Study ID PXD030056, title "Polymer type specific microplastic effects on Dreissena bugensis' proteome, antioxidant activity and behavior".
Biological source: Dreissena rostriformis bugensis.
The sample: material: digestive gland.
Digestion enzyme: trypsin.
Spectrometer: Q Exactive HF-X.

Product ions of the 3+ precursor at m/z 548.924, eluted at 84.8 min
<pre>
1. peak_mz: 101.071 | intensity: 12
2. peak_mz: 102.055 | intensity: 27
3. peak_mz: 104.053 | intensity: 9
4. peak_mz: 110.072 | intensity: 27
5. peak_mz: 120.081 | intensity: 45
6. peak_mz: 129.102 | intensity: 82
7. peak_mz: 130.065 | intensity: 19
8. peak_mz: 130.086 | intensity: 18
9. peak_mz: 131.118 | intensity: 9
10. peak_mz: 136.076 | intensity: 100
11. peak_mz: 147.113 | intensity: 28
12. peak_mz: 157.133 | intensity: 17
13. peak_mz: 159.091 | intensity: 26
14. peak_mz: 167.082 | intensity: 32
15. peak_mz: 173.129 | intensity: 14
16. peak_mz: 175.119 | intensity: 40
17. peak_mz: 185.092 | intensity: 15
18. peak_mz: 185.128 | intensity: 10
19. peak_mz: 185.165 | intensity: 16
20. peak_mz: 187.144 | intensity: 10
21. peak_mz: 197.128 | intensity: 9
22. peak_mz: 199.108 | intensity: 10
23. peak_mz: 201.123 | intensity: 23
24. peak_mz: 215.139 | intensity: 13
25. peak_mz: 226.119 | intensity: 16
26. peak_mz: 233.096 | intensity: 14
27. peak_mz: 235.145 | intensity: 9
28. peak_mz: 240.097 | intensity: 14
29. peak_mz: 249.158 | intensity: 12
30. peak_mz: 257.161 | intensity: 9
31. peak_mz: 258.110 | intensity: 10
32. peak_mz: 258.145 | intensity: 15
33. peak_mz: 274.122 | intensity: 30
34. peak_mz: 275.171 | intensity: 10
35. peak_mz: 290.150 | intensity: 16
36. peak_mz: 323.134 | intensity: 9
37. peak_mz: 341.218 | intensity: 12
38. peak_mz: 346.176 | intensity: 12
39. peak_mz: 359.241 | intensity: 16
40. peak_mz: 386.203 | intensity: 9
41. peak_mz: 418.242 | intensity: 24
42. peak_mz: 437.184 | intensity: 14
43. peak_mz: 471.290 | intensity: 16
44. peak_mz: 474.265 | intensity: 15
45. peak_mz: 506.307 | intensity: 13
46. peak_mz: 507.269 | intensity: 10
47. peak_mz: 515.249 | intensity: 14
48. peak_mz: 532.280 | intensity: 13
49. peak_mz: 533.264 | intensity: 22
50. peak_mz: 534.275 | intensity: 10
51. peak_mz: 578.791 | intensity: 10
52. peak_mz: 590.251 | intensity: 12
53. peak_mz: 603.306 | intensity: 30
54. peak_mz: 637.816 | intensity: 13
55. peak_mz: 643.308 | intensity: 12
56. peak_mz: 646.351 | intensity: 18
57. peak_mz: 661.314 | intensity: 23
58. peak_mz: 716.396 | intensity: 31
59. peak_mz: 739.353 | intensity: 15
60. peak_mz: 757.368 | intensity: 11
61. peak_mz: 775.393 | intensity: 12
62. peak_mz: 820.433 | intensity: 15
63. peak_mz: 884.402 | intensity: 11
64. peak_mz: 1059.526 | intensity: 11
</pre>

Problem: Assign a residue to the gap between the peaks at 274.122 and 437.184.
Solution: The peaks are 163.062 apart, matching tyrosine (Y) with residue mass 163.063.

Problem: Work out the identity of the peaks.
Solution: 136.076 [Y immonium], 129.102 [y1-H2O+], 274.122 [b2+], 147.113 [y1+], 102.055 [E immonium], 661.314 [y5+], 130.086 [y1-NH3+], 258.145 [y2-NH3+], 515.249 [y4-NH3+], 437.184 [b3+], 101.071 [Q immonium], 643.308 [y5-H2O+], 757.368 [y6-NH3+], 275.171 [y2+], 257.161 [y2-H2O+], 386.203 [y3-H2O+]

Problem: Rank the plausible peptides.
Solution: {"LC(+57.02)YVGYDIEQEQK": "99%"}

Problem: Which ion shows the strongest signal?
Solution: Peak at m/z 136.076, assigned Y immonium: the immonium ion of tyrosine.

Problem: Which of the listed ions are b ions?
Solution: b2 and b3.